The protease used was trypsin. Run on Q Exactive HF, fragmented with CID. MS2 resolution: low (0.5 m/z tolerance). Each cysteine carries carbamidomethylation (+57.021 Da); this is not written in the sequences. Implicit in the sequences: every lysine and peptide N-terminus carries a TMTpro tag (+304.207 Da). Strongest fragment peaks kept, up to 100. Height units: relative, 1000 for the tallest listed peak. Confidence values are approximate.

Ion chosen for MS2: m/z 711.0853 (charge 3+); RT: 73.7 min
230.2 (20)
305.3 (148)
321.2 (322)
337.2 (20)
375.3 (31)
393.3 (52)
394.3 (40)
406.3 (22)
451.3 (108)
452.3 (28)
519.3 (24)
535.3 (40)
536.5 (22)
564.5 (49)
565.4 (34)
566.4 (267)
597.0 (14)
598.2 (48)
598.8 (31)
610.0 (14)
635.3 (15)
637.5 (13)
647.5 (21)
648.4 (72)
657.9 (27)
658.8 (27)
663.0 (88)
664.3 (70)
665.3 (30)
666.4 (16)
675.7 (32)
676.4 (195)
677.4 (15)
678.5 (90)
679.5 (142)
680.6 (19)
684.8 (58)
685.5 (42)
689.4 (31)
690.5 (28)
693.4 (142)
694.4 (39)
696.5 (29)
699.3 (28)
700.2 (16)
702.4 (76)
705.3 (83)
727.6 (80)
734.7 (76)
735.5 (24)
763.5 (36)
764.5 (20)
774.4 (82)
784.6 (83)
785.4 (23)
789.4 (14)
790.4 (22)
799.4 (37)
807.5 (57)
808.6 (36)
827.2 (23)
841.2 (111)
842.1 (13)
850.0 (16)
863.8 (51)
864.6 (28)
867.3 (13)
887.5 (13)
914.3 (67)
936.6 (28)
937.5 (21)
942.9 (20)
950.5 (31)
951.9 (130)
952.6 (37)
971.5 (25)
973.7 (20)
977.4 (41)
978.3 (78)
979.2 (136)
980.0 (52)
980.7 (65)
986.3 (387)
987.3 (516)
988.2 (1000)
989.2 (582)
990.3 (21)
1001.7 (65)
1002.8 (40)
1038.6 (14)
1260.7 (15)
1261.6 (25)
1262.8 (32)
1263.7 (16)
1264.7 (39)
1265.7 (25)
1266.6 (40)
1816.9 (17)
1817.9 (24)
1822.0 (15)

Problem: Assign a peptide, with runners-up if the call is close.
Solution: TEEVKEENLK
Confidence: very strong, 99%
Other candidates: none

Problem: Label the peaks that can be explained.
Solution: y1 (451.3) | y2 (564.5) | y3 (678.5) | y4 (807.5) | y5 (936.6) | y6++ (684.8) | y7++ (734.7) | y9++ (863.8) | b1 (406.3) | b2 (535.3) | b4 (763.5) | b6++ (663.0) | b7++ (727.6) | b8++ (784.6) | b9++ (841.2) | y6-NH3++ or y6-H2O++ (676.4) | prec-H2O+++ (705.3) | y1 isotope (452.3) | b4 isotope (764.5) | y4 isotope (808.6) | y5 isotope (937.5)